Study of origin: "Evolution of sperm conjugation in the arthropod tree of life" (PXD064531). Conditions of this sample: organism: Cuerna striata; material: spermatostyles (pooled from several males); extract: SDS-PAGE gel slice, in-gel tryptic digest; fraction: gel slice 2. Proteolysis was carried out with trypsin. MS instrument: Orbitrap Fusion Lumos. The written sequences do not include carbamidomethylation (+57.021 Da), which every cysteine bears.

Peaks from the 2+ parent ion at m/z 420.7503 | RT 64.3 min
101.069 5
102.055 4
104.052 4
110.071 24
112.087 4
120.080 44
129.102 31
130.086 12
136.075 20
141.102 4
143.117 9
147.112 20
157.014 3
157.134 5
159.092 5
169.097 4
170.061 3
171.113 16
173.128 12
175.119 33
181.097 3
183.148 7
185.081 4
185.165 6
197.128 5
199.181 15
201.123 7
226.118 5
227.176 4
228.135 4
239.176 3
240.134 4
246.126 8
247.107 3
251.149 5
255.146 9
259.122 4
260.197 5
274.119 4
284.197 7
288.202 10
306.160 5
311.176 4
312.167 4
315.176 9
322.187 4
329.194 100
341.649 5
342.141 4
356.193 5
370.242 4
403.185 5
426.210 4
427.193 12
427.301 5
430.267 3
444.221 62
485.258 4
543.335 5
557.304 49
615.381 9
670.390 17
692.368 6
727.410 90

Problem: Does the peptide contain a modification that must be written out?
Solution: Yes. To be listed: deamidation on N5.

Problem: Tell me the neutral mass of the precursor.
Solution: 839.486 Da, the result of (m/z minus 1.00728) times 2.

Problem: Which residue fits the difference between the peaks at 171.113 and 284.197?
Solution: gap=113.084; residue=leucine or isoleucine (L/I); residue mass=113.084

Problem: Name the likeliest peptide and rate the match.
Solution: IGLLN(deam)GPR
Certainty: 99%

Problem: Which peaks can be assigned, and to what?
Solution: 112.087 is Imm-R-NH3; 143.117 is a2; 171.113 is b2; 175.119 is y1; 199.181 is int. LL-CO; 227.176 is int. LL; 255.146 is y2-NH3; 284.197 is b3; 312.167 is y3-NH3; 329.194 is y3; 426.210 is y4-H2O; 427.193 is y4-NH3; 444.221 is y4; 557.304 is y5; 670.390 is y6; 727.410 is y7